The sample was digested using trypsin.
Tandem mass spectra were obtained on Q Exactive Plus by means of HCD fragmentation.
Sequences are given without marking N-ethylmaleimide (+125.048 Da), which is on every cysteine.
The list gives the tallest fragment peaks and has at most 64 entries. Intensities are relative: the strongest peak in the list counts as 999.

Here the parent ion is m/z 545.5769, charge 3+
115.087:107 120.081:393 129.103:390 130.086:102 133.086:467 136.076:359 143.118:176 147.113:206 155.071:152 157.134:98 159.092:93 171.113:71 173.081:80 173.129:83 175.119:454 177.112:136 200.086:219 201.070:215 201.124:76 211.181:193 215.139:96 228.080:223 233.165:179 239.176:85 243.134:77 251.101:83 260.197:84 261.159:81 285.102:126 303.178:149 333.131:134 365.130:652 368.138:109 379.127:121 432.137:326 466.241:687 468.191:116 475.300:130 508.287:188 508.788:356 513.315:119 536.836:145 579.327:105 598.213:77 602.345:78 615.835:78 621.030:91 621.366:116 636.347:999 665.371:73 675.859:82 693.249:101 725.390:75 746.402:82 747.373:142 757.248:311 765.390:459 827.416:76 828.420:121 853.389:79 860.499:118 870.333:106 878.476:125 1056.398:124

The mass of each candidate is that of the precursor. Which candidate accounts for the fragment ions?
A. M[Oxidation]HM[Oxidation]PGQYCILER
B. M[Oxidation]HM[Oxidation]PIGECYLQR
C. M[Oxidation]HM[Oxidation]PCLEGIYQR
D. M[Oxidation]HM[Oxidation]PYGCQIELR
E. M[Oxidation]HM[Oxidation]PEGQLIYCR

Answer: C (M[Oxidation]HM[Oxidation]PCLEGIYQR). Matched b and y ions stand at 3 for A, 6 for B, 13 for C, 3 for D and 3 for E.

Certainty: confident, 99%
Identified fragments:
136.076  immonium Y
175.119  y1+
285.102  b2+
303.178  y2+
368.138  b3-CH4SO+
379.127  b5++
432.137  b3+
466.241  y3+
579.327  y4+
636.347  y5+
693.249  b5-CH4SO+
747.373  y6-H2O+
757.248  b5+
765.390  y6+
870.333  b6+
878.476  y7+
1056.398  b8+